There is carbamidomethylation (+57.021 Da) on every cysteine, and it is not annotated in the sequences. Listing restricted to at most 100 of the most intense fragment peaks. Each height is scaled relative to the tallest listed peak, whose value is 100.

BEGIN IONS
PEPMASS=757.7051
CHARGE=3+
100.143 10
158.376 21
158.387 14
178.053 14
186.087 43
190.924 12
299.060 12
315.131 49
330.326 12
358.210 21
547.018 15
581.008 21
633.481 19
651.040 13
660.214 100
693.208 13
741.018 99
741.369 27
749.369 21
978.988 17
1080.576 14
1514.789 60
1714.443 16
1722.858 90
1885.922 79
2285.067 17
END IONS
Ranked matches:
- ANEAYLQGQLGNPKGEDQPNK (highly likely, 90%)
Modifications: none
Molecular formula: C96H151N29O35
Calculated mass: 2270.0927 Da
Protein: Fructose-bisphosphate aldolase class 2 (fbaA, P0AB72)
Position in protein: 306-326
Organism: Escherichia coli
Measured neutral mass: 2270.093 Da
Order taken from the database: A1-N2, L6-Q7, G8-Q18, P19-K21
Peak assignments: 358.210 y3, 741.369 y14++, 1722.858 y16, 1885.922 y17, 978.988 y18++, 186.087 b2, 315.131 b3

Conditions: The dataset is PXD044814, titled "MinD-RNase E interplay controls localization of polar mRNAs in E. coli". Sample source (organism): Escherichia coli. Experimental condition: strain: chi1488 (minicell-producing); material: minicells (cell poles); extract: anti-GFP pull-down of MS2-GFP-bound RNA, on-bead tryptic digest. Cleaved with trypsin. The instrument used was Q Exactive Plus. Peaks come from MaxQuant's processed lists, in which most multiply charged fragments are given as 1+.